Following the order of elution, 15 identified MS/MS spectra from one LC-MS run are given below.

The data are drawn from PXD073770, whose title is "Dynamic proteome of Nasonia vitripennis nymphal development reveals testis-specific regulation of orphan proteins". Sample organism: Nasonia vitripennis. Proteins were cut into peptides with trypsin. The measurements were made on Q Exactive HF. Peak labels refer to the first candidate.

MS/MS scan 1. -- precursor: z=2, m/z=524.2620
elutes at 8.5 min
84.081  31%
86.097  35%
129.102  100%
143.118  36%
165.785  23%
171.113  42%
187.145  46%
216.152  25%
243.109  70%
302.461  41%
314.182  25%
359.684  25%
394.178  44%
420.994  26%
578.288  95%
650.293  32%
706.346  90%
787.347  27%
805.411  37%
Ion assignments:
b(4) 243.109
y(6) 578.288
y(7) 706.346
y(8) 805.411
Peptide: GGGAVQGASSTR
Probability: 90%
Lower-ranked matches: none

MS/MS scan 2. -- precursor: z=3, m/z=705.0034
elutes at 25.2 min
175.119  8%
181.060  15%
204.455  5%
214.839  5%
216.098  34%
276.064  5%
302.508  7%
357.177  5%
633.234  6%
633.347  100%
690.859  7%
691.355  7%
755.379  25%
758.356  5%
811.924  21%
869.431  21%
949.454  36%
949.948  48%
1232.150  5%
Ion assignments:
y(1) 175.119
b(2) 216.098
int C(cam)D 276.064
y(10)(2+) 633.347
y(11)(2+) 690.859
y(11)(2+) isotope 691.355
y(12)(2+) 755.379
y(13)(2+) 811.924
y(14)(2+) 869.431
y(15)(2+) 949.454
y(15)(2+) isotope 949.948
Peptide: SQC(cam)DLEDPC(cam)NRPIPQKR
Probability: 90%
Lower-ranked matches: none

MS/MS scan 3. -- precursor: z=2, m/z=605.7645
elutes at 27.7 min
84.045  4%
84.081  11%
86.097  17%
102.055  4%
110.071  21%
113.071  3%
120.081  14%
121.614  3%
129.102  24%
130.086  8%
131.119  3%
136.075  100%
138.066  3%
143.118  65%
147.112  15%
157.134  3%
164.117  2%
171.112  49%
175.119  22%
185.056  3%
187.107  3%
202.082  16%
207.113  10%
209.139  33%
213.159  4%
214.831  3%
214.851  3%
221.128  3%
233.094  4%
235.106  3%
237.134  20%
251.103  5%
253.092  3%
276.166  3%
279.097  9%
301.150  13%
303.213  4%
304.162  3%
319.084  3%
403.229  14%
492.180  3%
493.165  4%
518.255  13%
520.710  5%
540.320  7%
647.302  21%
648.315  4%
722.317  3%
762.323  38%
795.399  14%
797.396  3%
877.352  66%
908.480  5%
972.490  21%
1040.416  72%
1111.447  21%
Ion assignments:
imm(E-18) 84.045
imm(E) 102.055
imm(Y) 136.075
a(2) 143.118
b(2) 171.112
y(1) 175.119
int AY-28 207.113
int AY 235.106
int YD-28 251.103
int YD 279.097
y(2) 304.162
y(3) 403.229
y(4) 518.255
y(8)(2+) 520.710
y(5) 647.302
y(6) 762.323
y(7) 877.352
y(8) 1040.416
y(9) 1111.447
Peptide: VAYDDEDVER
Probability: 99%
Lower-ranked matches: none

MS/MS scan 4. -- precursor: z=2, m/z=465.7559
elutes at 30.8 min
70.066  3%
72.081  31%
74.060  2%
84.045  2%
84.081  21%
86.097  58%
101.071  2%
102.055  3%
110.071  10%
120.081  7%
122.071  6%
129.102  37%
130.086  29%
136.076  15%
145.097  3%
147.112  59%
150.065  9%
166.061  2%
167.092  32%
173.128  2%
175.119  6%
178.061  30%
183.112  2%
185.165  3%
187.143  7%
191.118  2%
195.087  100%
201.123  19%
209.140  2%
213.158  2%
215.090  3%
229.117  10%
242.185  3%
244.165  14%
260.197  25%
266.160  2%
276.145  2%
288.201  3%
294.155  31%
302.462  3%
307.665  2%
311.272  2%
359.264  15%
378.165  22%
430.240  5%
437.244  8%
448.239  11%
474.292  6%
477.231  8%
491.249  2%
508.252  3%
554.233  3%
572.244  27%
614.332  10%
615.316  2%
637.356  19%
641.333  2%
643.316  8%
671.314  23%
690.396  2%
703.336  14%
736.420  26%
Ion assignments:
imm(V) 72.081
imm(K-17) 84.081
imm(L/I) 86.097
imm(H) 110.071
y(1)-18 129.102
y(1)-17 130.086
imm(Y) 136.076
y(1) 147.112
a(2) 167.092
int VL-28 185.165
b(2) 195.087
int VL 213.158
y(2)-18 242.185
y(2) 260.197
a(3) 266.160
b(3)-18 276.145
b(3) 294.155
y(3) 359.264
int VYD 378.165
y(7)(2+) 437.244
y(4) 474.292
int VYDV 477.231
int YDVL 491.249
b(5)-18 554.233
b(5) 572.244
y(5) 637.356
a(6) 643.316
b(6) 671.314
y(6) 736.420
Peptide: GHVYDVLK
Probability: 99%
Lower-ranked matches: none

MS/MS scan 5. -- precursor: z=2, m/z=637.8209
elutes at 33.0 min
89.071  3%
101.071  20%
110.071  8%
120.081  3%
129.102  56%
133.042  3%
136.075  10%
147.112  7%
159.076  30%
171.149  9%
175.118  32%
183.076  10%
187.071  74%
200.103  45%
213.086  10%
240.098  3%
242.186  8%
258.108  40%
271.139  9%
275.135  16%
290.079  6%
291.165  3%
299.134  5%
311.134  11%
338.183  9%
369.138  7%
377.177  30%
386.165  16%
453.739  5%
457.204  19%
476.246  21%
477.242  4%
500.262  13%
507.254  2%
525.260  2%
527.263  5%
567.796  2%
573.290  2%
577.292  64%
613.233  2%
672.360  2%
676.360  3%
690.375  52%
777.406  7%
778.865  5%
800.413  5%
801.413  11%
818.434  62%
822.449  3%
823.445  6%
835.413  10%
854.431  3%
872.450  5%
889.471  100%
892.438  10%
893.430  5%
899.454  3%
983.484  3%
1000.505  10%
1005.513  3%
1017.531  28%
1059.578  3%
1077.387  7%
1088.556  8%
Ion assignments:
imm(Q) 101.071
a(2) 159.076
y(1) 175.118
b(2) 187.071
int AQ 200.103
b(3)-18 240.098
b(3) 258.108
int AAQ 271.139
b(4)-17 369.138
y(3) 377.177
b(4) 386.165
b(5) 457.204
y(4) 476.246
y(9)-18(2+) 500.262
y(5) 577.292
y(6)-18 672.360
y(6) 690.375
y(7)-17 801.413
y(7) 818.434
y(8)-17 872.450
y(8) 889.471
y(9)-17 1000.505
y(9) 1017.531
y(10) 1088.556
Peptide: DAAQAQLTVSDR
Probability: 99%
Lower-ranked matches: none
Probably mixed in: LKIDQGHNIDTSGIQGSK, 3+, precursor 637.67. Ions: y(1) 147.112, b(2) 242.186, y(3) 291.165, y(7) 676.360, y(8) 777.406, y(9) 892.438, y(10) 1005.513

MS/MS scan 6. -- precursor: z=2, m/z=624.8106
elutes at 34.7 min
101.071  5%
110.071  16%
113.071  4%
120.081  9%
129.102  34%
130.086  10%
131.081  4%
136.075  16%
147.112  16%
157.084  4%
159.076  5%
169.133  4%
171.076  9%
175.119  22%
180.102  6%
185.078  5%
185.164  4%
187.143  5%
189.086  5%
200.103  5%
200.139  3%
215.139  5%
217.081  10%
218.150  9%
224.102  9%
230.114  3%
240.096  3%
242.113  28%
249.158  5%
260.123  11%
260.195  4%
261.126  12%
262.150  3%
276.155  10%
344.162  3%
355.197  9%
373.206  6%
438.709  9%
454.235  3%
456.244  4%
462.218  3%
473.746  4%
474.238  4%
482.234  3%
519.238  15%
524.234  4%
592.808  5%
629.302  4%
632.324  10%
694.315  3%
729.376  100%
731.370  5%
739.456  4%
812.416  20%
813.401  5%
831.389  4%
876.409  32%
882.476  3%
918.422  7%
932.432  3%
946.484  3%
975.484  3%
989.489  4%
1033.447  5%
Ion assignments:
y(1)-18 129.102
y(1)-17 130.086
a(2) 131.081
y(1) 147.112
b(2) 159.076
int ST-18 171.076
int TL-28 187.143
int ST 189.086
int TL 215.139
b(3)-18 242.113
b(3) 260.123
int LM(ox) 261.126
y(2) 276.155
b(4)-18 355.197
b(4) 373.206
y(8)(2+) 438.709
b(5)-64 456.244
y(4) 462.218
y(5) 519.238
precursor-64(2+) 592.808
y(6) 632.324
y(7) 729.376
y(8)-64 812.416
y(8) 876.409
y(9) 989.489
Peptide: ASTLM(ox)PLGGEEK
Probability: 99%
Lower-ranked matches: none

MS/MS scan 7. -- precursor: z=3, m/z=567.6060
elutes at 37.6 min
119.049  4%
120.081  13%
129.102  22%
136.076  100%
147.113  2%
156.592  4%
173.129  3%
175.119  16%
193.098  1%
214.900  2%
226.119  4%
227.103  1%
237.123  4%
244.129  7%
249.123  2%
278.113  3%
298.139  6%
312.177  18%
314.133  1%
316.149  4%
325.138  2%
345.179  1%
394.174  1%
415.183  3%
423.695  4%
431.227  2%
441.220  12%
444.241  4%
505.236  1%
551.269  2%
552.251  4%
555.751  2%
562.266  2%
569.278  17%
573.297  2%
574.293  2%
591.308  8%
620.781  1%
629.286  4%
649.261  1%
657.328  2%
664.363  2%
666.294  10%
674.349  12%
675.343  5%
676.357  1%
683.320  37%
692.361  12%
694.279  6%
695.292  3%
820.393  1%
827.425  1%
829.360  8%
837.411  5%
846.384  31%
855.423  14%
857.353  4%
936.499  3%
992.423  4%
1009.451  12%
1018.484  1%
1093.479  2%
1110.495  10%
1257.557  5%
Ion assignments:
imm(F) 120.081
imm(Y) 136.076
y(2)(2+) 156.592
y(1) 175.119
b(2)-18 226.119
b(2)-17 227.103
b(2) 244.129
int FT 249.123
int YN 278.113
int DSI-18 298.139
y(2) 312.177
b(3)-17 314.133
int DSI 316.149
y(6)-17(2+) 415.183
y(6)(2+) 423.695
y(3) 441.220
b(4) 444.241
y(4)-18 551.269
y(4)-17 552.251
y(8)(2+) 555.751
y(4) 569.278
b(5)-18 573.297
b(5) 591.308
y(9)(2+) 629.286
a(6) 664.363
y(5)-17 666.294
b(6)-18 674.349
y(5) 683.320
b(6) 692.361
a(7) 827.425
y(6)-17 829.360
b(7)-18 837.411
y(6) 846.384
b(7) 855.423
y(7)-17 992.423
y(7) 1009.451
b(8) 1018.484
y(8) 1110.495
y(9) 1257.557
Peptide: KDSIFTYYNQEHR
Probability: 99%
Lower-ranked matches: none

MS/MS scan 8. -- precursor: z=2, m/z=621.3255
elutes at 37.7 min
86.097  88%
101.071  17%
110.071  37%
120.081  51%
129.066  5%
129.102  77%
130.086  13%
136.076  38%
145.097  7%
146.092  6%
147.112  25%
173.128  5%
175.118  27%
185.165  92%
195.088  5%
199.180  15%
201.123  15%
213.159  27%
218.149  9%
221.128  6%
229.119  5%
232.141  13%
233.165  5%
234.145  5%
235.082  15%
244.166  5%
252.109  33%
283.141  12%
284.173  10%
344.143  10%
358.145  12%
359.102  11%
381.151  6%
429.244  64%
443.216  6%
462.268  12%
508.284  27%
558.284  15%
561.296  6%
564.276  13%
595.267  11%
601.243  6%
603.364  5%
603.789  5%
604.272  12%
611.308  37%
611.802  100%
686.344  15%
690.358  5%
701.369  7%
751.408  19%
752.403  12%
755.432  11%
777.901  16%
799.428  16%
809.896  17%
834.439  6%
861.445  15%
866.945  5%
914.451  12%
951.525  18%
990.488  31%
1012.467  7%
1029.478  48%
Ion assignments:
imm(L/I) 86.097
imm(Q) 101.071
y(1)-18 129.102
y(1)-17 130.086
y(1) 147.112
a(2) 185.165
b(2) 213.159
int PGQ 283.141
int LDD 344.143
y(4) 429.244
b(4) 443.216
y(5) 558.284
y(6) 686.344
y(7) 799.428
y(8) 914.451
y(9) 1029.478
Peptide: VLDDLQEPGQK
Probability: 99%
Lower-ranked matches: none

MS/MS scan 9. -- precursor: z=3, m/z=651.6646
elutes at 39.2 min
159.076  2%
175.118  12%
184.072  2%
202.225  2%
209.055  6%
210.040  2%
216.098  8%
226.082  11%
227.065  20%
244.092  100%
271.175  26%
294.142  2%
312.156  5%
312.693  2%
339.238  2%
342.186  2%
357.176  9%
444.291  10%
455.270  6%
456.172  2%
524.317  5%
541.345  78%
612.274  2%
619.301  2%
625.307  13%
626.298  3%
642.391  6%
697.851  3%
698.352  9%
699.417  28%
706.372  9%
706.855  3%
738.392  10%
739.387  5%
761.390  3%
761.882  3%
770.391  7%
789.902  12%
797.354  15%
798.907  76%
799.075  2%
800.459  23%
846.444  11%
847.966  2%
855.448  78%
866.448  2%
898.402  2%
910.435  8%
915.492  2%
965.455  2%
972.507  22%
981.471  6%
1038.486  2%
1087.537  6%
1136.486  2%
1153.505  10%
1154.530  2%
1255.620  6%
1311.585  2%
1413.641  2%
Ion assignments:
int TG 159.076
y(1) 175.118
a(2) 216.098
b(2)-18 226.082
b(2)-17 227.065
b(2) 244.092
y(5)(2+) 271.175
y(6)-18(2+) 312.693
int GQR 342.186
b(3) 357.176
y(4) 444.291
int LGQR 455.270
int PADGD 456.172
y(5)-17 524.317
y(5) 541.345
y(6) 642.391
y(14)-17(2+) 697.851
b(6) 698.352
y(7) 699.417
y(14)(2+) 706.372
y(15)-18(2+) 761.390
y(15)-17(2+) 761.882
y(15)(2+) 770.391
y(16)-18(2+) 789.902
y(16)(2+) 798.907
y(8) 800.459
y(17)-18(2+) 846.444
y(17)(2+) 855.448
b(8) 866.448
y(9) 915.492
y(10) 972.507
b(9) 981.471
b(10) 1038.486
y(11) 1087.537
b(11)-17 1136.486
b(11) 1153.505
y(13) 1255.620
b(13) 1311.585
Peptide: DQLGQRPADGDTGTPGLVR
Probability: 99%
Lower-ranked matches: none

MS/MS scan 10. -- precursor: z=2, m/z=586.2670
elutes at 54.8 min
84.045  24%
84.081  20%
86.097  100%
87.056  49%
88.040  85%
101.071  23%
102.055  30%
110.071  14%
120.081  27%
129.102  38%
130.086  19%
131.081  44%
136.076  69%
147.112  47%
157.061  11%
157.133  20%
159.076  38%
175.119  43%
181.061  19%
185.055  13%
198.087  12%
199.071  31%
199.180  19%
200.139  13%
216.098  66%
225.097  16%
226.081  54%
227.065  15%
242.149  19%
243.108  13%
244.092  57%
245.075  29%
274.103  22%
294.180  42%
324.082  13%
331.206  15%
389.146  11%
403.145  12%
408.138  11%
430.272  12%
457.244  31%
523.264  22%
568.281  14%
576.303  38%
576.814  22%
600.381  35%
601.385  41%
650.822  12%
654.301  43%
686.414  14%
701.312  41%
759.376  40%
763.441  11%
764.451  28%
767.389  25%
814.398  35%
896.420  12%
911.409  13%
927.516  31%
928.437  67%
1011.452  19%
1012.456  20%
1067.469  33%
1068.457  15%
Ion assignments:
imm(E-18) 84.045
imm(K-17) 84.081
imm(L/I) 86.097
a(1) 87.056
imm(D) 88.040
imm(E) 102.055
imm(F) 120.081
y(1)-18 129.102
y(1)-17 130.086
imm(Y) 136.076
y(1) 147.112
a(2) 216.098
b(2)-18 226.081
b(2)-17 227.065
b(2) 244.092
y(2) 294.180
int DEY 408.138
y(3) 457.244
y(4)-18 568.281
y(5) 701.312
y(6) 814.398
y(7)-17 911.409
y(7) 928.437
Peptide: NENLDEYFK
Probability: 99%
Lower-ranked matches: none

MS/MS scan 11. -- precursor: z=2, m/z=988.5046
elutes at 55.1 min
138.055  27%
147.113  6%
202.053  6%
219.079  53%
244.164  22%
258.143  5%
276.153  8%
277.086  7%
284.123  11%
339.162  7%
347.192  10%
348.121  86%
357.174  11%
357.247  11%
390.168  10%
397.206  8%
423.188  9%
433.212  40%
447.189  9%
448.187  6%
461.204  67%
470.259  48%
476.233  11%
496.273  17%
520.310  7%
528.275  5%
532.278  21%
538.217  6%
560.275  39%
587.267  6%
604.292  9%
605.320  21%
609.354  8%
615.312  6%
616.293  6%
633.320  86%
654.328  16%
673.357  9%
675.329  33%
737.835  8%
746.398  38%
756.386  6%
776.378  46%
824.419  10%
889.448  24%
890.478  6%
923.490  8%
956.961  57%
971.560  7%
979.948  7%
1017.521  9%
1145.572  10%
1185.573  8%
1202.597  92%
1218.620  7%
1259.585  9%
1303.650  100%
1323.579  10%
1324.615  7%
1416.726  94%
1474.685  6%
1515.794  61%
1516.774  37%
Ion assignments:
y(1) 147.113
b(2) 219.079
y(2)-18 258.143
y(2) 276.153
int M(ox)E 277.086
b(3)-64 284.123
y(3) 347.192
b(3) 348.121
int M(ox)EI 390.168
b(4)-64 397.206
a(4) 433.212
b(4) 461.204
y(4) 476.233
b(5)-64 496.273
a(5) 532.278
b(5) 560.275
y(5)-17 587.267
y(5) 604.292
b(6)-64 609.354
b(6) 673.357
y(6) 675.329
b(7)-18 756.386
y(7) 776.378
y(8) 889.448
y(9) 1017.521
y(10) 1145.572
y(11)-17 1185.573
y(11) 1202.597
y(12) 1303.650
y(13) 1416.726
y(14) 1515.794
Peptide: AM(ox)EIVLTGQQITAQEAEK
Probability: 99%
Lower-ranked matches: none

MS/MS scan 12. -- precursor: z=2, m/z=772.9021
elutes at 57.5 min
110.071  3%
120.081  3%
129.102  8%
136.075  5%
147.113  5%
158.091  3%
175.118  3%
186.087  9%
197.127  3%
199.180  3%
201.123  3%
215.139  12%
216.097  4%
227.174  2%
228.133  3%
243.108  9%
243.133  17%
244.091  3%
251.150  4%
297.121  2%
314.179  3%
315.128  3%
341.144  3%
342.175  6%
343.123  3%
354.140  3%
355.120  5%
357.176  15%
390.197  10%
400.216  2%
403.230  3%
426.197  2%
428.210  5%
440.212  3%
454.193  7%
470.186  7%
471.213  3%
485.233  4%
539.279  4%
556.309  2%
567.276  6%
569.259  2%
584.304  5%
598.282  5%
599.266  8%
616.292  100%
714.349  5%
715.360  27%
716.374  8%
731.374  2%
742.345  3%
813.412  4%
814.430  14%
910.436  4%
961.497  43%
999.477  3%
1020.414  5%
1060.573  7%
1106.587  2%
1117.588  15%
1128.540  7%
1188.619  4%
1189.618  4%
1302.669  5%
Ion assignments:
imm(F) 120.081
y(1)-18 129.102
y(1) 147.113
int NA-28 158.091
int NA 186.087
int VP 197.127
a(2) 215.139
int EN-28 216.097
int AGV 228.133
int NAG 243.108
b(2) 243.133
int EN 244.091
int ENA-18 297.121
int ENA 315.128
int PEN 341.144
int NAGV 342.175
b(3) 357.176
y(3) 390.197
a(4) 400.216
int GVFV 403.230
b(4) 428.210
int VPEN 440.212
int PENE 470.186
b(5) 485.233
a(6) 556.309
b(6)-17 567.276
b(6) 584.304
y(5)-18 598.282
y(5)-17 599.266
y(5) 616.292
b(7)-17 714.349
y(6) 715.360
b(7) 731.374
b(8)-17 813.412
y(7) 814.430
y(8) 961.497
y(9) 1060.573
y(10) 1117.588
y(11) 1188.619
y(11) isotope 1189.618
y(12) 1302.669
Peptide: LENAGVFVVPENEK
Probability: 99%
Lower-ranked matches: none

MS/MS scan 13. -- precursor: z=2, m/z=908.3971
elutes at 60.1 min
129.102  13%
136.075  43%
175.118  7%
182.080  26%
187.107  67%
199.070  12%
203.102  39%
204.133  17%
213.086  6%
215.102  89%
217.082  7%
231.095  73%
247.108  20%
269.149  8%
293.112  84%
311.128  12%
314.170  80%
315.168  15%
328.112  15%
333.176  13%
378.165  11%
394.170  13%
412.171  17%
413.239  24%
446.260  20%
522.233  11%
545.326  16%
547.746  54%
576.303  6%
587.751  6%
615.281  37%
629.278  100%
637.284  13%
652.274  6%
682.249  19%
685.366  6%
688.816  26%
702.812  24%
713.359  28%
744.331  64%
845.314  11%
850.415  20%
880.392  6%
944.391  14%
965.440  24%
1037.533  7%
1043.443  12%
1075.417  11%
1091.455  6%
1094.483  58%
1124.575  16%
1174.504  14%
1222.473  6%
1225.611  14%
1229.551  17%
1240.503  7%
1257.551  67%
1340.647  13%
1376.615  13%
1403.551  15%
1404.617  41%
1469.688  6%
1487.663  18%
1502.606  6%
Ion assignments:
imm(Y) 136.075
y(1) 182.080
a(2) 187.107
int TE-28 203.102
int TE-18 213.086
b(2) 215.102
int TE 231.095
y(2)-18 293.112
y(2) 311.128
b(3) 314.170
int FTE 378.165
y(3) 412.171
b(4) 413.239
b(9)(2+) 547.746
b(5) 576.303
b(10)(2+) 629.278
a(6) 685.366
b(11)(2+) 702.812
b(6) 713.359
b(12)-18(2+) 744.331
b(7) 850.415
b(8) 965.440
b(9) 1094.483
y(9)-18 1222.473
a(10) 1229.551
y(9) 1240.503
b(10) 1257.551
a(11) 1376.615
y(10) 1403.551
b(11) 1404.617
b(12)-18 1487.663
y(11) 1502.606
Peptide: DVVVYHHDEYFTEY
Probability: 99%
Lower-ranked matches: none

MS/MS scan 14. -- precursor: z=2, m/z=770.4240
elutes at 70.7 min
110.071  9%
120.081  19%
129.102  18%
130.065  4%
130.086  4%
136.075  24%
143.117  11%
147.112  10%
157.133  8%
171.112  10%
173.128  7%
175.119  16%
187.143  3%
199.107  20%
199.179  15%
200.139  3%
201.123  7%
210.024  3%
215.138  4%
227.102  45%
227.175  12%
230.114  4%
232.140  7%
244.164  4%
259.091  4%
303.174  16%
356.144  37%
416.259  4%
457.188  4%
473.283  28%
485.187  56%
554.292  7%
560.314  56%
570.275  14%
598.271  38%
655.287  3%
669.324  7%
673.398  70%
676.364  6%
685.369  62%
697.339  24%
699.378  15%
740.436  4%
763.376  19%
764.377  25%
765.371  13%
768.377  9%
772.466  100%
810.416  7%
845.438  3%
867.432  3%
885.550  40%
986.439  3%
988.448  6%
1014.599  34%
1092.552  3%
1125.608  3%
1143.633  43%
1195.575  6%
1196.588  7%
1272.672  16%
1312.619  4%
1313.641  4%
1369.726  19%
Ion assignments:
a(2) 143.117
b(2) 171.112
int IS-28 173.128
y(1) 175.119
int PE-28 199.107
int IS 201.123
int PE 227.102
y(2) 232.140
int EE 259.091
y(3) 303.174
int PEE 356.144
y(4) 416.259
y(5) 473.283
int PEEE 485.187
y(6) 560.314
int PEEEI 598.271
b(6) 655.287
y(7) 673.398
y(13)-18(2+) 676.364
y(13)(2+) 685.369
int PEEEIV 697.339
b(7) 768.377
y(8) 772.466
y(9) 885.550
y(10) 1014.599
y(11) 1143.633
y(12) 1272.672
y(13) 1369.726
Peptide: VAPEEEIVISGIAGR
Probability: 99%
Lower-ranked matches: none

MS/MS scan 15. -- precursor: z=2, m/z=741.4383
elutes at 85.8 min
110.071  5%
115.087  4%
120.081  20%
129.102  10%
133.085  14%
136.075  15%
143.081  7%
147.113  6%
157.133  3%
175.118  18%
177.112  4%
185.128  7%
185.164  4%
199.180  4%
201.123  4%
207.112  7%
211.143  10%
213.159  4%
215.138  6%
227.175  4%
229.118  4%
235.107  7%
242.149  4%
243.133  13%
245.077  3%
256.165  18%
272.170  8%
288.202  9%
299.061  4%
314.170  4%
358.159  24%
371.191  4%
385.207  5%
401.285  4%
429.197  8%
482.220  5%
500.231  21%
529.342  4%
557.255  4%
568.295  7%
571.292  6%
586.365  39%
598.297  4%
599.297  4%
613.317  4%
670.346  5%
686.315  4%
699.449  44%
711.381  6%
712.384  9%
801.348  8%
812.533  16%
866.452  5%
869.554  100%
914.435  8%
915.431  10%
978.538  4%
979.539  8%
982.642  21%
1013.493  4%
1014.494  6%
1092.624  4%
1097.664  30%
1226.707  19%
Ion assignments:
a(2) 115.087
b(2) 143.081
int AL-28 157.133
y(1) 175.118
int AL 185.128
int II-28 199.180
int DI-28 201.123
int LE-28 215.138
int II 227.175
int DI 229.118
int QL 242.149
int LE 243.133
int ED 245.077
b(3) 256.165
y(2) 288.202
int ALE 314.170
int LED 358.159
b(4) 385.207
y(3) 401.285
int ALED 429.197
b(5)-18 482.220
b(5) 500.231
y(4) 529.342
y(5) 586.365
b(6) 613.317
y(6) 699.449
y(7) 812.533
y(8) 869.554
y(9) 982.642
y(10) 1097.664
y(11) 1226.707
Peptide: AALEDIGIIGQLIR
Probability: 99%
Lower-ranked matches: none